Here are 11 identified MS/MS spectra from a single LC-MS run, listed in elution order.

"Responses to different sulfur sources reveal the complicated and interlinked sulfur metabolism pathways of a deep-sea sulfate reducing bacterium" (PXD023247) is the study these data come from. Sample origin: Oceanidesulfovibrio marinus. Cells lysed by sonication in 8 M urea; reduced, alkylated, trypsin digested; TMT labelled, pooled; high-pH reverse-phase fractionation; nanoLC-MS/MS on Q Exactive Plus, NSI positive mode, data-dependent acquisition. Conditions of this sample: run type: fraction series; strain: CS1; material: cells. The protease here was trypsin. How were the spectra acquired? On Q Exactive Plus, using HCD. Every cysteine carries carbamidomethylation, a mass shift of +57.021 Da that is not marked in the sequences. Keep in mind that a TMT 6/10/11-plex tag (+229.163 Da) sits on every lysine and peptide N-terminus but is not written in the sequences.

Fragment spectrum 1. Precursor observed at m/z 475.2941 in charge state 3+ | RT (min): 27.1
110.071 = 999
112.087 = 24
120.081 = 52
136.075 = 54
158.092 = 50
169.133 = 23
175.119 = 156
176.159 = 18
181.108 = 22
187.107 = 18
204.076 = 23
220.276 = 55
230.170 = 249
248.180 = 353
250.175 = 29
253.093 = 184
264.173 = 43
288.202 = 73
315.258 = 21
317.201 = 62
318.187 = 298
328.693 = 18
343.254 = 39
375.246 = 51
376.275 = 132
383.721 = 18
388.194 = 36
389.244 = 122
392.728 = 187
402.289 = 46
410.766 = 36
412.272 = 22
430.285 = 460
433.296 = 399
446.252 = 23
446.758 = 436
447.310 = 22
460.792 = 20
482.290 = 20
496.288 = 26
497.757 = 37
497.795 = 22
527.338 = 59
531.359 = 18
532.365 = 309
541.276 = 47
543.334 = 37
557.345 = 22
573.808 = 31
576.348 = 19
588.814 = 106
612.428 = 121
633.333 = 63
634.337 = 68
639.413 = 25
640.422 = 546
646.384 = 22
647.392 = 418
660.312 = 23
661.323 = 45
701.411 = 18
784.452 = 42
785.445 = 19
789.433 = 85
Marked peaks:
  110.071 imm(H)
  230.170 tag ion
  253.093 HD internal
  317.201 b1
  376.275 y1
  383.721 y5-H2O(2+)
  389.244 b5(2+)
  392.728 y5(2+)
  402.289 a2
  412.272 b2-H2O
  430.285 b2
  433.296 y2
  446.758 b6(2+)
  496.288 b7(2+)
  497.795 y7(2+)
  527.338 b3
  532.365 y3
  612.428 a4
  640.422 b4
  647.392 y4
  784.452 y5
Candidates, best first:
1. SIPLHDVGK	99%
Stretches of unproven order: none

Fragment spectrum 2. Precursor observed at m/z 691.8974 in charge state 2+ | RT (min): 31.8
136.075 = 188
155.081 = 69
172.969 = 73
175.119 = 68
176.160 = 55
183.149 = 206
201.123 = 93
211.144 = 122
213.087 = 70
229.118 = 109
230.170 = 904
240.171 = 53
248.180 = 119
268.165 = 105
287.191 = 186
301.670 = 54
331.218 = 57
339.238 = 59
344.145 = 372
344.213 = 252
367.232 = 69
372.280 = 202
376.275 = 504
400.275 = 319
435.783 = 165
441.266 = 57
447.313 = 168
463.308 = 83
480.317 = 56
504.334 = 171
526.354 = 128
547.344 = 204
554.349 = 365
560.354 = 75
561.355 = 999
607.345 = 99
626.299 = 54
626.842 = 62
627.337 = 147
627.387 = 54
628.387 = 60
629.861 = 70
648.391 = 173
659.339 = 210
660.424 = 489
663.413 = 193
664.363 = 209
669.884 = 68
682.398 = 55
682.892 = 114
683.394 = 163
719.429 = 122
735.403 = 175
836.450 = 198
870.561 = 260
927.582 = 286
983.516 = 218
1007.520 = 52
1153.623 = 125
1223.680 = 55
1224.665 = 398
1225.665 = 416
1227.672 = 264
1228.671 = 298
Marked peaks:
  230.170 tag ion
  287.191 b1
  372.280 a2
  376.275 y1
  400.275 b2
  447.313 y2
  547.344 b3
  607.345 y3
  648.391 b4
  664.363 y4
  682.892 prec-H2O(2+)
  683.394 prec-H2O(2+)+i
  719.429 b5
  735.403 y5
  836.450 y6
  983.516 y7
  1007.520 b8
Candidates, best first:
1. GIFTAGCAK	99%
Stretches of unproven order: none

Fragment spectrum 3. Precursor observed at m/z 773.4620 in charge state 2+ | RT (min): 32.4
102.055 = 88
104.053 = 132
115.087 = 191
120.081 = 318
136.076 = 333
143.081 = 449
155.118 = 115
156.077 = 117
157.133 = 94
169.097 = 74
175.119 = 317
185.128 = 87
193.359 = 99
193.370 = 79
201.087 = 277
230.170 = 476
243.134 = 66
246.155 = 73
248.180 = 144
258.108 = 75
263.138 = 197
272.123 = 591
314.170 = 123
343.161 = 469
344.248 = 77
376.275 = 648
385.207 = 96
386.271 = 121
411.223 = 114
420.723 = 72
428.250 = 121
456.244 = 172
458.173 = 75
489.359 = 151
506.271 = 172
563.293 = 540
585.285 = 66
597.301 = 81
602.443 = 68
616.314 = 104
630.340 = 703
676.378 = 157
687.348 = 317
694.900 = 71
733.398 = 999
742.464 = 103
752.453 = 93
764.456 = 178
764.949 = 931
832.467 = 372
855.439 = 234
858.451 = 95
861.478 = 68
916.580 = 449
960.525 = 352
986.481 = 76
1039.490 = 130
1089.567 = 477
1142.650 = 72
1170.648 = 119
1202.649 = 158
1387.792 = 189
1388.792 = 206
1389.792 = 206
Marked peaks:
  102.055 imm(E)
  230.170 tag ion
  376.275 y1
  386.271 b1
  489.359 y2
  602.443 y3
  630.340 b3
  764.456 prec-H2O(2+)
  764.949 prec-NH3(2+)
  916.580 y5
  1142.650 a7
  1170.648 b7
Candidates, best first:
1. REDWQLIK	99%
Stretches of unproven order: E2-D3, W4-Q5

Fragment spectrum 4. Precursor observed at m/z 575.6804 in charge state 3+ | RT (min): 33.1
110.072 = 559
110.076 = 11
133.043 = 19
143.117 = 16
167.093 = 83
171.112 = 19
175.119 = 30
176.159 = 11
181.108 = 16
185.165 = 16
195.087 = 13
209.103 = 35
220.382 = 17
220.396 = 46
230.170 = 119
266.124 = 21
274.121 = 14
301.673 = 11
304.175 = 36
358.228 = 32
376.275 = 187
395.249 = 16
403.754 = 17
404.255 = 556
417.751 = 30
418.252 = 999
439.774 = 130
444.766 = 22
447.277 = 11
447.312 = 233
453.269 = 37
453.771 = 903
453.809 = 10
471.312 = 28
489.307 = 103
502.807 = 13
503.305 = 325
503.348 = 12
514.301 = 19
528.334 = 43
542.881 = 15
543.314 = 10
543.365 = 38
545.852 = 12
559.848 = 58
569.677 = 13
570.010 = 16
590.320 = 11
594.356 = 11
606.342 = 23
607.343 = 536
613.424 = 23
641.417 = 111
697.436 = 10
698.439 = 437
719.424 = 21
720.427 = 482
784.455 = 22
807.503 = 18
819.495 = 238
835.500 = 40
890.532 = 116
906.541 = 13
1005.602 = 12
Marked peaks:
  110.072 imm(H)
  133.043 imm(C(cam))
  143.117 LG-CO internal
  167.093 GH-CO internal
  171.112 LG internal
  181.108 HA-CO internal
  195.087 GH internal
  209.103 HA internal
  230.170 tag ion
  266.124 GHA internal
  274.121 LC internal
  304.175 y3(2+)
  358.228 b1
  376.275 y1
  418.252 b6(2+)
  444.766 b7-H2O(2+)
  447.312 y2
  453.771 b7(2+)
  471.312 b2
  503.305 b8(2+)
  514.301 y7(2+)
  528.334 b3
  559.848 b9(2+)
  569.677 prec-H2O(3+)
  570.010 prec-H2O(3+)+i
  590.320 y3-NH3
  607.343 y3
  613.424 a4
  641.417 b4
  698.439 b5
  720.427 y4
  807.503 a6
  819.495 y5
  835.500 b6
  890.532 y6
  906.541 b7
  1005.602 b8
Candidates, best first:
1. QLGLGHAVLCAK	99%
Stretches of unproven order: none

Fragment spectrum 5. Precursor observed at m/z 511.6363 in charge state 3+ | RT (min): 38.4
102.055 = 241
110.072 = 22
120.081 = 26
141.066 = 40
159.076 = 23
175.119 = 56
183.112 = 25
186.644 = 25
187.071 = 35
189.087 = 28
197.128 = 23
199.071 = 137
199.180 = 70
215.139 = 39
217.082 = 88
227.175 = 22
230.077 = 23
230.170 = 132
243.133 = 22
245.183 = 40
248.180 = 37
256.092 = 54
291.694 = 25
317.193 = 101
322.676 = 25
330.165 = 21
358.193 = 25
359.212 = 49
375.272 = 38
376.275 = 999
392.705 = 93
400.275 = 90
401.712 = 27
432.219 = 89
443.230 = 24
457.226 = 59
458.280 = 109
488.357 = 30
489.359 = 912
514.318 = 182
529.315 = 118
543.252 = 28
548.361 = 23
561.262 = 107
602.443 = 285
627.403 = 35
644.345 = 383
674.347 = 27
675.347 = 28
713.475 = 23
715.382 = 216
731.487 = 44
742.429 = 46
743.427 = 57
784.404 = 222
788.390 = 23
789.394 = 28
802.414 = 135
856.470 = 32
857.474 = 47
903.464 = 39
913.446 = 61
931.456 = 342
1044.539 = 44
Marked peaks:
  102.055 imm(E)
  141.066 AS-H2O internal
  159.076 AS internal
  187.071 AD internal
  189.087 SE-CO internal
  199.071 SE-H2O internal
  199.180 LL-CO internal
  215.139 EL-CO internal
  217.082 SE internal
  227.175 LL internal
  230.170 tag ion
  243.133 EL internal
  245.183 y2(2+)
  330.165 SEL internal
  359.212 b1
  376.275 y1
  458.280 b2
  489.359 y2
  529.315 b3
  602.443 y3
  644.345 b4
  713.475 y4-H2O
  715.382 b5
  731.487 y4
  784.404 b6-H2O
  802.414 b6
  903.464 a7
  913.446 b7-H2O
  931.456 b7
  1044.539 b8
Candidates, best first:
1. EVADASELLK	99%
Stretches of unproven order: none
Further peaks fit a co-eluting peptide: GINLDNLEDAAR, charge 3, m/z 510.61; its peaks: y1 175.119, y3 317.193, b2 400.275, y4 432.219, b3 514.318, y5 561.262, b4 627.403, y6 674.347, b5 742.429, y7 788.390, b6 856.470

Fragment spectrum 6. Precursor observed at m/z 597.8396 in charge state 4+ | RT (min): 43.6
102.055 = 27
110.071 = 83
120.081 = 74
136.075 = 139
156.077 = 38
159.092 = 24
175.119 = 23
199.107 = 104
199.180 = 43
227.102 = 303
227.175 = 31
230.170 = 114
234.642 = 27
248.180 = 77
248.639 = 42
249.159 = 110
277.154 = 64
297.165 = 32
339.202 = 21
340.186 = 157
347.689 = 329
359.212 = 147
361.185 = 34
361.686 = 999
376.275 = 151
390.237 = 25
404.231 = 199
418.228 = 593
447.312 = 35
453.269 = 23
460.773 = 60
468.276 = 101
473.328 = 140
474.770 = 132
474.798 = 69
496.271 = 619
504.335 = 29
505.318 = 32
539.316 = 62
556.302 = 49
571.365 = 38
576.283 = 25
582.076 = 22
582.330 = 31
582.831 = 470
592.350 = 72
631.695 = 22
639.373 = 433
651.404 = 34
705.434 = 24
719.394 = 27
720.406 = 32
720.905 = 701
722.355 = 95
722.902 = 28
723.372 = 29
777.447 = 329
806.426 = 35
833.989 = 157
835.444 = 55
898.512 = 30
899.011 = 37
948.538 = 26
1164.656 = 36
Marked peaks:
  102.055 imm(E)
  110.071 imm(H)
  120.081 imm(F)
  136.075 imm(Y)
  199.107 PE-CO internal
  199.180 II-CO internal
  227.102 PE internal
  227.175 II internal
  230.170 tag ion
  248.639 b2(2+)
  249.159 IY-CO internal
  277.154 IY internal
  297.165 b3(2+)
  340.186 PEI internal
  359.212 b1
  361.686 b4(2+)
  376.275 y1
  390.237 IIY internal
  418.228 b5(2+)
  453.269 PEII internal
  468.276 a2
  473.328 y2
  474.770 b6(2+)
  474.798 y6(2+)
  496.271 b2
  539.316 y7(2+)
  556.302 b7(2+)
  582.831 y8(2+)
  631.695 y14(3+)
  639.373 y9(2+)
  720.905 y10(2+)
  777.447 y11(2+)
  833.989 y12(2+)
  835.444 b5
  898.512 y13(2+)
  899.011 y13(2+)+i
  948.538 b6
  1164.656 y8
Candidates, best first:
1. EHPEIIYLSEAFTRPK	99%
Stretches of unproven order: A11-R14

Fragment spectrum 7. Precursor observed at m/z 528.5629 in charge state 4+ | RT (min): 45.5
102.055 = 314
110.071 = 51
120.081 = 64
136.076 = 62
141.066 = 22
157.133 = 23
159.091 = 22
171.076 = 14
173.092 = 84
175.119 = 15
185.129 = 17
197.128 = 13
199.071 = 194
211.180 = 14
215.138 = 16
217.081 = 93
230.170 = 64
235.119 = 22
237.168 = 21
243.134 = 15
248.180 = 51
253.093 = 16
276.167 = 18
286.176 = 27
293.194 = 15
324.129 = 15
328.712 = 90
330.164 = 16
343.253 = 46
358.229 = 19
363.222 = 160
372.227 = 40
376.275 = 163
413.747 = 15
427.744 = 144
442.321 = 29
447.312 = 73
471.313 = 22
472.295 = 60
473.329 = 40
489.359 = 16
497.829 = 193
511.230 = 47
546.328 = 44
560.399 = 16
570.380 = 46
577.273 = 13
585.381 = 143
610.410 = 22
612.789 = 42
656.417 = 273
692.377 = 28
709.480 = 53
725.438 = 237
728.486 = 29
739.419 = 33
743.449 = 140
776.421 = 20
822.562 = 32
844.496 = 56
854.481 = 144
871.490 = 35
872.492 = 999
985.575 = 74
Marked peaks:
  102.055 imm(E)
  110.071 imm(H)
  120.081 imm(F)
  230.170 tag ion
  343.253 b1
  376.275 y1
  413.747 y6-NH3(2+)
  442.321 b2
  447.312 y2
  560.399 y3
  570.380 b3
  692.377 b10(2+)
  728.486 y5
  776.421 b12(2+)
Candidates, best first:
1. LVQITFEAHDPALAK	90%
Stretches of unproven order: I4-D10, P11-A12

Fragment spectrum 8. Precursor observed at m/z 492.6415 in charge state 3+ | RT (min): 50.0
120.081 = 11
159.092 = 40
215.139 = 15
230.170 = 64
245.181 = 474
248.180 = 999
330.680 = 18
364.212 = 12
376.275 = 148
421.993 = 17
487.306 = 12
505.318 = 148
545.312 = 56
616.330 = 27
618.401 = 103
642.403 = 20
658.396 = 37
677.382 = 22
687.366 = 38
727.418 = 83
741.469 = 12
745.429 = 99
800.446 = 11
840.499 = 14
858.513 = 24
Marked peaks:
  230.170 tag ion
  376.275 y1
  487.306 y2-H2O
  505.318 y2
  545.312 b3
  618.401 y3
  658.396 b4
  727.418 b5-H2O
  745.429 b5
  840.499 b6-H2O
  858.513 b6
Candidates, best first:
1. SLDLSILEK	99%
Stretches of unproven order: S1-D3

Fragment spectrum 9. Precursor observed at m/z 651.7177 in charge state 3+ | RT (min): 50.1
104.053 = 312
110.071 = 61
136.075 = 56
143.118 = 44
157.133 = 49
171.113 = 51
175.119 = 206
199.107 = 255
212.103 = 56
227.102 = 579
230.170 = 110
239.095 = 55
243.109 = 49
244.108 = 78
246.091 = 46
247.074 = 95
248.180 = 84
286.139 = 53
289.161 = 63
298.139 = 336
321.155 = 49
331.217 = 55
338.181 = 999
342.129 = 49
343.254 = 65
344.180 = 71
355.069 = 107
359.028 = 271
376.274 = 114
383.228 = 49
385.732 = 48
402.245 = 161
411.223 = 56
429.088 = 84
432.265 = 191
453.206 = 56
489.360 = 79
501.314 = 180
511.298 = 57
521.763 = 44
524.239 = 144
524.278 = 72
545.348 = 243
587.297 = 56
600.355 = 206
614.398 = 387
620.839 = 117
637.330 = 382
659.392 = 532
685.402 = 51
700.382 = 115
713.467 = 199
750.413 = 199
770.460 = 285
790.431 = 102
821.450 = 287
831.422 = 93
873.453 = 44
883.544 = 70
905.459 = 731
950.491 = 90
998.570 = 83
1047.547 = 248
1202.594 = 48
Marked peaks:
  175.119 y1
  230.170 tag ion
  289.161 y2
  343.254 b1
  402.245 y3
  501.314 y4
  600.355 b4
  614.398 y5
  713.467 y6
  770.460 b6
  883.544 b7
  998.570 b8
Candidates, best first:
1. LAGELGLDNQVLVLNR	99%
Stretches of unproven order: A2-E4, L5-G6, N9-Q10
Further peaks fit a co-eluting peptide: TTLNMDPEAIIADYR, charge 3, m/z 651.34; its peaks: y2 338.181, b2 432.265, y3 453.206, b3 545.348, y5 637.330, b4 659.392, y6 750.413, b5 790.431, y7 821.450, b6 905.459, y8 950.491, y9 1047.547, b9 1202.594

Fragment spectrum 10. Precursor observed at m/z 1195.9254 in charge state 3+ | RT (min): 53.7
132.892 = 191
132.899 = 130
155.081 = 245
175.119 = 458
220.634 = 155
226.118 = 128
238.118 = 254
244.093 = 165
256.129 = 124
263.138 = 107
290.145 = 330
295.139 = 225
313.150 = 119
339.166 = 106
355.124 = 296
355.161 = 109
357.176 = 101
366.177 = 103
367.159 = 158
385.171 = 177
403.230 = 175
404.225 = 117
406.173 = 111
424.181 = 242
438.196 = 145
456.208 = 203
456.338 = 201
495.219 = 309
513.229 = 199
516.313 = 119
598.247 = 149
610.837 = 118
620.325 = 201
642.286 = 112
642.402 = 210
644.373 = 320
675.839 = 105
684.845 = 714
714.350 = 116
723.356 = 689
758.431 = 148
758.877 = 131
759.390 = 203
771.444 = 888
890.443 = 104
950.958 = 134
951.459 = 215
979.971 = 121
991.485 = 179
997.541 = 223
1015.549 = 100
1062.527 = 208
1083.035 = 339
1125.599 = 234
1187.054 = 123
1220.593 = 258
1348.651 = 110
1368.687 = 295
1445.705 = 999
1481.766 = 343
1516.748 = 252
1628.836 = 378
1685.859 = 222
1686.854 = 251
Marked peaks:
  155.081 GP internal
  175.119 y1
  226.118 APG internal
  238.118 PGT-H2O internal
  244.093 NE internal
  256.129 PGT internal
  290.145 y2
  313.150 GPGT internal
  339.166 NEL-H2O internal
  355.161 PEQ internal
  357.176 NEL internal
  385.171 PGTE internal
  403.230 y3
  456.208 PGTEA internal
  456.338 b2
  516.313 y4
  598.247 PEQNE internal
  642.402 b4
  644.373 y5
  714.350 y14-H2O(2+)
  723.356 y14(2+)
  758.877 y15(2+)
  771.444 b5
  890.443 y7
  950.958 y19(2+)
  951.459 y19(2+)+i
  991.485 y8
  997.541 b7
  1062.527 y9
  1125.599 b8
  1220.593 y11
  1348.651 y13
  1368.687 b10
  1445.705 y14
  1481.766 b11
  1516.748 y15
  1628.836 b12
  1685.859 b13
  1686.854 b13+i
Candidates, best first:
1. LLGEEPEQNELFGPGTEAPGAGTATMDQLIDR	99%
Stretches of unproven order: L1-L2, G3-E4, P6-E7, N9-E10, P14-E17, G20-A21, G22-T23, M26-D27

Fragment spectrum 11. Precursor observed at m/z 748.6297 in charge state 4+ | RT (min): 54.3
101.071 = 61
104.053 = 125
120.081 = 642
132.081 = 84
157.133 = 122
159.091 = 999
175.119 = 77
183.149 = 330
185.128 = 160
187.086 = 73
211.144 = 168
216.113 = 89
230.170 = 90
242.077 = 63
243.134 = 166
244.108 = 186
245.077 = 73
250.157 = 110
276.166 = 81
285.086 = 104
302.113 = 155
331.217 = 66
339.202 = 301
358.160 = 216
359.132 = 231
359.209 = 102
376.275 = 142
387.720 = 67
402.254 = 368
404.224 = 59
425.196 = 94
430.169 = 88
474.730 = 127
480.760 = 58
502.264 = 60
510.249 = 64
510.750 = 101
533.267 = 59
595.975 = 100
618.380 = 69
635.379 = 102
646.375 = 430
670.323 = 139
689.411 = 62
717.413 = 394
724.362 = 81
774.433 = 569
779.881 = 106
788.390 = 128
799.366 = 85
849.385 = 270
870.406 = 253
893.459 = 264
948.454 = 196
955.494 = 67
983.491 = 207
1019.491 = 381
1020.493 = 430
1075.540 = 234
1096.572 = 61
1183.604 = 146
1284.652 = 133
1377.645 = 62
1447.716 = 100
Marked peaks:
  101.071 imm(Q)
  104.053 imm(M)
  120.081 imm(F)
  157.133 IA-CO internal
  159.091 imm(W)
  175.119 y1
  183.149 PI-CO internal
  185.128 IA internal
  211.144 PI internal
  216.113 GW-CO internal
  230.170 tag ion
  244.108 GW internal
  276.166 y2
  302.113 WD internal
  331.217 b1
  339.202 PIQ internal
  359.132 GWD internal
  402.254 b2
  404.224 y3
  430.169 AGWD internal
  502.264 PIQY internal
  533.267 y4
  595.975 y15(3+)
  618.380 a4
  646.375 b4
  670.323 y5
  717.413 b5
  724.362 y12(2+)
  774.433 b6
  779.881 y13-NH3(2+)
  788.390 y13(2+)
  799.366 y6
  870.406 y7
  893.459 y15(2+)
  983.491 y8
  1075.540 b8
  1096.572 y9
  1183.604 y10
  1284.652 y11
  1447.716 y12
Candidates, best first:
1. TAPFAGWDMPIQYTSIIAEHEQTR	99%
Stretches of unproven order: P3-F4, W7-D8, P10-I11